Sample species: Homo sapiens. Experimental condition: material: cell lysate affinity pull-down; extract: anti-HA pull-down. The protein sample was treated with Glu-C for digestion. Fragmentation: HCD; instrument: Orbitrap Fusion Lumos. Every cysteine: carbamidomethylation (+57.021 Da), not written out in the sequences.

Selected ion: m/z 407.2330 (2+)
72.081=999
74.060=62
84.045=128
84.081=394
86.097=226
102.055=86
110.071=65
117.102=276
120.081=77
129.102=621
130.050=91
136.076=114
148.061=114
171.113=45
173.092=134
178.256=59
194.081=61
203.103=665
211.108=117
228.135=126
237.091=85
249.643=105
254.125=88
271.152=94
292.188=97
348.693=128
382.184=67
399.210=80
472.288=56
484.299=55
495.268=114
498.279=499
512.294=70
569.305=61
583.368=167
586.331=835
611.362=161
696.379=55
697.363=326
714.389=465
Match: VQNRIPS (confidence 99%)
Mods: none | Theoretical neutral mass: 812.4505 Da | Mass error: +1.2 ppm | Bonds covered: 5 of 6 | From protein: Acyl-CoA dehydrogenase family member 10 (ACAD10, Q6JQN1) | Protein's organism: Homo sapiens | Cleavage: one end was not made by the enzyme | Residues whose order the peaks leave open: P6-S7
Labelled peaks:
203.103	y2
472.288	y4
586.331	y5
714.389	y6
228.135	b2
498.279	b4
249.643	b4^2+
611.362	b5
569.305	y5-NH3
696.379	y6-H2O
697.363	y6-NH3
348.693	y6-H2O^2+
211.108	b2-NH3
583.368	a5
271.152	NR internal
399.210	QNR internal
512.294	QNRI internal
72.081	V immonium
84.045	Q-NH3 immonium
86.097	L/I immonium